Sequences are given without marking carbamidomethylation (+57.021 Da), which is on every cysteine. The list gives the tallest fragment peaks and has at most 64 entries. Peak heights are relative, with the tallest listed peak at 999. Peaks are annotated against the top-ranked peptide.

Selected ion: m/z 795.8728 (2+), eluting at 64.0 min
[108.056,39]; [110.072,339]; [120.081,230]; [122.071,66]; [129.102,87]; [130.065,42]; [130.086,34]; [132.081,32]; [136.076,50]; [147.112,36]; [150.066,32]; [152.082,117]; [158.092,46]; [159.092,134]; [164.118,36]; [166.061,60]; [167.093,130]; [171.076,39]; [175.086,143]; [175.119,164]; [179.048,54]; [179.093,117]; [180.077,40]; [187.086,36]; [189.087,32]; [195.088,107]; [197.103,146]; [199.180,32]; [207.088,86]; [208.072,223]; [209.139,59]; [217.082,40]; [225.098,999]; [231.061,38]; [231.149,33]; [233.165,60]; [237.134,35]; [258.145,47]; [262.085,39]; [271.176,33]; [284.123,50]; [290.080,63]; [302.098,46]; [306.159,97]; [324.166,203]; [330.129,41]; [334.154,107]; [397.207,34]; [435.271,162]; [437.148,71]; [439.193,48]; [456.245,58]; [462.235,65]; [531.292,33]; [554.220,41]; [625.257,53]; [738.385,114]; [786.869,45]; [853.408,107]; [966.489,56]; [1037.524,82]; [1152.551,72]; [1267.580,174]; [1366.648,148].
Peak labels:
  175.119 y1 +R
  435.271 y3 +FI
  738.385 y6 +TSD
  853.408 y7 +D
  966.489 y8 +I
  1037.524 y9 +A
  1152.551 y10 +D
  1267.580 y11 +D
  1366.648 y12 +V
  225.098 b2 +SH
  324.166 b3 +V
  439.193 b4 +D
  554.220 b5 +D
  625.257 b6 +A
  158.092 y1-NH3
  271.176 y2-NH3
  207.088 b2-H2O
  306.159 b3-H2O
  197.103 a2
  786.869 prec-H2O²⁺
  171.076 int TS-H2O
  189.087 int TS
  209.139 int HV-CO
  217.082 int DT
  231.061 int DD
  237.134 int HV
  302.098 int DDA
  330.129 int VDD
  110.072 immonium H
  120.081 immonium F
Best hit: SHVDDAIDTSDFIR (confident)
Formula: C67H103N19O26 | Monoisotopic mass: 1589.7322 Da | Precursor error: -0.7 ppm | Bond coverage: 9 of 13 | Precursor neutral mass: 1589.731 Da

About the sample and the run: Source species: Brugia malayi. Sample details: material: microfilariae; time: microfilariae; treatment: PNGase F deglycosylation in 18O water; extract: total tryptic peptides (no enrichment). Cleavage enzyme: trypsin. These are HCD spectra acquired on Q Exactive.